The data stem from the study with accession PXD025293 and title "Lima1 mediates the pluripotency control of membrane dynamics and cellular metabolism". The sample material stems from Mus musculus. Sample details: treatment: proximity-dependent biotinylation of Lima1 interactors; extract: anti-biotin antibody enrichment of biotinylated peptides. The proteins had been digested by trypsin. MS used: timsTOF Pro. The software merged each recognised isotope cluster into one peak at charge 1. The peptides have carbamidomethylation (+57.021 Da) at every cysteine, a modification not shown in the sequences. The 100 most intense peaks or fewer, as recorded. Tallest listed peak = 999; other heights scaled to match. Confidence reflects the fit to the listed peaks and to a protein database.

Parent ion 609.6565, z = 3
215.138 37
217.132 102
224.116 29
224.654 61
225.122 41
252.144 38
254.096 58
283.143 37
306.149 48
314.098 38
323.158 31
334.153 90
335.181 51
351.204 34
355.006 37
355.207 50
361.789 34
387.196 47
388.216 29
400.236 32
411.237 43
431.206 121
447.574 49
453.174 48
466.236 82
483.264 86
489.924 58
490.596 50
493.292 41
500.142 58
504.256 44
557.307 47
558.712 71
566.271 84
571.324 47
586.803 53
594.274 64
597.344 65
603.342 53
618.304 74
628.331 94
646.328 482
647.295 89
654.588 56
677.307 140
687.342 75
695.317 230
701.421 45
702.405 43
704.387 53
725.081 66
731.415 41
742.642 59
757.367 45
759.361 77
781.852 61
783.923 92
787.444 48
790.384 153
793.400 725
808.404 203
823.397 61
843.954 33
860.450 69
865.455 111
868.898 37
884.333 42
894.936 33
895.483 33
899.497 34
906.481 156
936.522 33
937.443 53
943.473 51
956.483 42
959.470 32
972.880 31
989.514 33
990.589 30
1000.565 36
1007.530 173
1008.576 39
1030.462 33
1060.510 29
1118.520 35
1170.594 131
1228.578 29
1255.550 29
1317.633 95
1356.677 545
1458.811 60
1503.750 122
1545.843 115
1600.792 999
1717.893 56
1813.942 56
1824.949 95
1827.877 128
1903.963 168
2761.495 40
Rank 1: LLPFWYTLFYQAHK
Estimated confidence: 99%
Share of listed intensity explained: 47% | Bonds covered: 10 of 13 | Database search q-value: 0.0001 | From protein: Neutral alpha-glucosidase AB (Ganab, Q8BHN3) | Neutral mass: 1825.948 Da | Termini: one end was not made by the enzyme | Order not fixed by the main ion series: A12-K14
Fragment annotation:
355.207  y(3)
483.264  y(4)
646.328  y(5)
793.400  y(6)
906.481  y(7)
1007.530  y(8)
1170.594  y(9)
1356.677  y(10)
1503.750  y(11)
1600.792  y(12)
466.236  y(4)-17
989.514  y(8)-18
431.206  internal PFW
594.274  internal PFWY
695.317  internal PFWYT
808.404  internal PFWYTL